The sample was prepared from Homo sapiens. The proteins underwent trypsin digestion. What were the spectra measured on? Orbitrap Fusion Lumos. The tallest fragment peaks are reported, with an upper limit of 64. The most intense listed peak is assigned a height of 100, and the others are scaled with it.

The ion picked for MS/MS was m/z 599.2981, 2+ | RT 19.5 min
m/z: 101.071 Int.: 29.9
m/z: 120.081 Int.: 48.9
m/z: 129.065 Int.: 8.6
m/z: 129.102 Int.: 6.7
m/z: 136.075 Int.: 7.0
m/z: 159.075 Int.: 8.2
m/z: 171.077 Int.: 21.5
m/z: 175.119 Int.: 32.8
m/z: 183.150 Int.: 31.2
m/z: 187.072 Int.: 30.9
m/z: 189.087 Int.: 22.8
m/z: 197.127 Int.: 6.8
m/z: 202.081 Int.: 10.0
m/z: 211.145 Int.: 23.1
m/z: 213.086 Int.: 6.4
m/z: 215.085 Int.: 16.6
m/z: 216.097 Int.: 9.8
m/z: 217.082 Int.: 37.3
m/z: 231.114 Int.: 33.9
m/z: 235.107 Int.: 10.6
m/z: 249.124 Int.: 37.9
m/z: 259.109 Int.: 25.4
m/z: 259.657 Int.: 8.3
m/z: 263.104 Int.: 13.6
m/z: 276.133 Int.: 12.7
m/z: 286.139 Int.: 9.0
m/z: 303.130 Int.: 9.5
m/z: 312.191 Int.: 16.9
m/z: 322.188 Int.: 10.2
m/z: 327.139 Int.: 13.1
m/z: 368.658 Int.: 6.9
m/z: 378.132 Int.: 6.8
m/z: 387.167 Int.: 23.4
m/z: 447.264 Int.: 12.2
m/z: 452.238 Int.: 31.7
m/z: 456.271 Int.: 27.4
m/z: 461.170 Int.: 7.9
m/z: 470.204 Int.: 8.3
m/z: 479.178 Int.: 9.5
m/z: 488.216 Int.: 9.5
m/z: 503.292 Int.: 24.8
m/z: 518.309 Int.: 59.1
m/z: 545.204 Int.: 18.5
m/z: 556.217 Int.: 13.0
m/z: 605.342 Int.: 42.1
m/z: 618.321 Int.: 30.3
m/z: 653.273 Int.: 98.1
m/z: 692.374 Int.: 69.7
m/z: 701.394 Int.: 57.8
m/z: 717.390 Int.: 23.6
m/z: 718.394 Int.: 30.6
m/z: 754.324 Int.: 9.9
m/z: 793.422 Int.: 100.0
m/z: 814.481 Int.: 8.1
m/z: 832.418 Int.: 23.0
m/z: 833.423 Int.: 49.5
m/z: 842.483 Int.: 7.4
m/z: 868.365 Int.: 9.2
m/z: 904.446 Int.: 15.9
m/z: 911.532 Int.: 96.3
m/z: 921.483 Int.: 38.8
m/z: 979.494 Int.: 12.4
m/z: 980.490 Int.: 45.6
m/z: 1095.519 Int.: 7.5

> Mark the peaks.
m/z 175.119: y1 +R
m/z 322.188: y2 +F
m/z 518.309: y4 +PV
m/z 605.342: y5 +S
m/z 692.374: y6 +S
m/z 793.422: y7 +T
m/z 921.483: y8 +Q
m/z 904.446: y8-NH3
m/z 452.238: y8-H2O++
m/z 259.109: b2-H2O
m/z 387.167: b3-H2O
m/z 488.216: b4-H2O
m/z 249.124: a2
m/z 101.071: immonium Q
m/z 120.081: immonium F

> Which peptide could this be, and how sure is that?
EFQTSSPVFR 0.99